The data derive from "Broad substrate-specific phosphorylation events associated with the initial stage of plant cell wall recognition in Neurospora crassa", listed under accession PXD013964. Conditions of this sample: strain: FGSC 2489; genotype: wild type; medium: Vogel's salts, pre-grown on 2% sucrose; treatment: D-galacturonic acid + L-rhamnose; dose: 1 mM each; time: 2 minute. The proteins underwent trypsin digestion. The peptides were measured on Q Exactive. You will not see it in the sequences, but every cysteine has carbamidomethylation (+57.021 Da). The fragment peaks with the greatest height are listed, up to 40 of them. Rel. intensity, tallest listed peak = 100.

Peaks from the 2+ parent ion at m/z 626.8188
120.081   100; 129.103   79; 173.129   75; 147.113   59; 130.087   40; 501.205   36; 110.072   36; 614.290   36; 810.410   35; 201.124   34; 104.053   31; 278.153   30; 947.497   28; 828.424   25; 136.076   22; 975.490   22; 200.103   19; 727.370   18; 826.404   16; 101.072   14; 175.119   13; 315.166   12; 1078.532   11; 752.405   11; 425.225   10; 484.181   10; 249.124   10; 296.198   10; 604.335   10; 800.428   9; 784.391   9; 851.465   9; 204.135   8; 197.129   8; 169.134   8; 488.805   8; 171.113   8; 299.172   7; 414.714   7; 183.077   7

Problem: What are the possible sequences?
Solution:
* DRNDIITFMK (99%)

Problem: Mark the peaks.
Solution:
104.05  M immonium
120.08  F immonium
129.10  y1-H2O
130.09  y1-NH3
147.11  y1
249.12  TF internal
278.15  y2
414.71  b7^2+
425.23  y3
484.18  b4-NH3
501.21  b4
614.29  b5
727.37  b6
800.43  a7
810.41  b7-H2O
828.42  b7
947.50  a8
975.49  b8

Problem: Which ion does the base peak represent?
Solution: m/z 120.081 = F immonium; the immonium ion of phenylalanine.

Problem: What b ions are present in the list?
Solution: b4, b5, b6, b7 and b8.

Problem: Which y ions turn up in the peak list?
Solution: y1, y2 and y3.

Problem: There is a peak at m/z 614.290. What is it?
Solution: m/z 614.290, ion b5, the first 5 residues (DRNDI), charge 1+.